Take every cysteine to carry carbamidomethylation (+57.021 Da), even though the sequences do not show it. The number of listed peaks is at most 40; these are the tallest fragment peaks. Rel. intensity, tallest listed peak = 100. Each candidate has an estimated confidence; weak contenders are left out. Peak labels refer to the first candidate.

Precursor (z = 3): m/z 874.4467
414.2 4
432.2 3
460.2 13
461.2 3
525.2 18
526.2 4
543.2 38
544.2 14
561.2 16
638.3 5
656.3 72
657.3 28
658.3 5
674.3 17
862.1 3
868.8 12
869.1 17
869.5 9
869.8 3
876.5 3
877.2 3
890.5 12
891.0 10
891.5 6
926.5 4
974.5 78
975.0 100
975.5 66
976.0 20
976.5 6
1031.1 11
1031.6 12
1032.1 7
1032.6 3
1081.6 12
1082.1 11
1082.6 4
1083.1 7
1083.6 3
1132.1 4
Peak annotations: 926.5 [y8], 890.5 [y17²⁺], 974.5 [y19²⁺ +PA], 1031.6 [y20²⁺ +L], 1081.6 [y21²⁺ +T], 1132.1 [y22²⁺ +T], 460.2 [b4], 561.2 [b5 +T], 674.3 [b6 +L], 543.2 [b5-H2O], 432.2 [a4], 656.3 [b6-H2O or y6-NH3], 868.8 [precursor-H2O³⁺], 461.2 [b4 isotope]
Assignment: [+42.0106]-SDNTTLPAPASNQGPTTPRKGPPKF
Conf.: fairly confident
Modified residues: acetylation on the N-terminus; Calculated mass: 2620.3245 Da; Error: -2.4 ppm; Explained intensity: 45%; Backbone bonds with an ion: 6 of 24; Protein: Retinal cone rhodopsin-sensitive cGMP 3',5'-cyclic phosphodiesterase subunit gamma (PDE6H, Q13956); Species: Homo sapiens; Observed mass: 2620.318 Da

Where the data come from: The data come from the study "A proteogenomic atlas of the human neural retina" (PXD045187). Derived from Homo sapiens. Proteogenomic atlas of the healthy human neural retina, combining long-read RNA sequencing, whole-genome sequencing and shotgun proteomics to find novel transcript and protein isoforms. Neural retina from three donors without visual impairment was digested with several proteases to maximise coverage and searched against a custom database of predicted novel open reading frames. Sample conditions: material: neural retina; clinical group: healthy (no visual impairment). Digestion was done with chymotrypsin. The experiment used timsTOF Pro 2 as its mass spectrometer. MS2 resolution: low (0.5 m/z tolerance).